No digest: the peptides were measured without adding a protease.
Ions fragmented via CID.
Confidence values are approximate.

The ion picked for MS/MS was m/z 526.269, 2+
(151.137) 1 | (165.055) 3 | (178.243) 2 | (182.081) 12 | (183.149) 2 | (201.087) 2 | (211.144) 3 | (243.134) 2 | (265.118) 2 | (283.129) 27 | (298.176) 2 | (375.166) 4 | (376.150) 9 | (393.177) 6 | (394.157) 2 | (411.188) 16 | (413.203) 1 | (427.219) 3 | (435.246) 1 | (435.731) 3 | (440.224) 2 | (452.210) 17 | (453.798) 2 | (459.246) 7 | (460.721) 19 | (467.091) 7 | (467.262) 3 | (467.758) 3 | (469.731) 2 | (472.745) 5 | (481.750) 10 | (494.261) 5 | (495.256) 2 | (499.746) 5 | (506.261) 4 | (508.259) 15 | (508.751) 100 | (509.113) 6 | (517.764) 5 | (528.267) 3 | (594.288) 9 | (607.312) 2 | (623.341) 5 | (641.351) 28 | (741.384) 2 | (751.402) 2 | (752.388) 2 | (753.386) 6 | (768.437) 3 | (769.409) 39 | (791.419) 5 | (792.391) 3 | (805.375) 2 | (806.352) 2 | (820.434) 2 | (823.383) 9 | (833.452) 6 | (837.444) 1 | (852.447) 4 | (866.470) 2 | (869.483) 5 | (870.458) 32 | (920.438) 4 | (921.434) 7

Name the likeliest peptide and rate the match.
LPSETIQTY
Probability correct: 99%

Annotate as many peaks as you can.
182.081  y1
183.149  a2
211.144  b2
265.118  y2-18
283.129  y2
298.176  b3
393.177  y3-18
394.157  y3-17
411.188  y3
427.219  b4
506.261  y4-18
528.267  b5
607.312  y5-18
623.341  b6-18
641.351  b6
751.402  b7-18
752.388  b7-17
769.409  b7
823.383  y7-18
852.447  b8-18
870.458  b8
920.438  y8-18

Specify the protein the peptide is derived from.
Lysine-rich coiled-coil protein 1 (KRCC1, Q9NPI7), residues 63 to 71.

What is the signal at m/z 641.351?
The annotation at m/z 641.351 is b6, which stands for the first 6 residues (LPSETI), charge 1+.

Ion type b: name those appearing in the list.
b2, b3, b4, b5, b6, b7 and b8.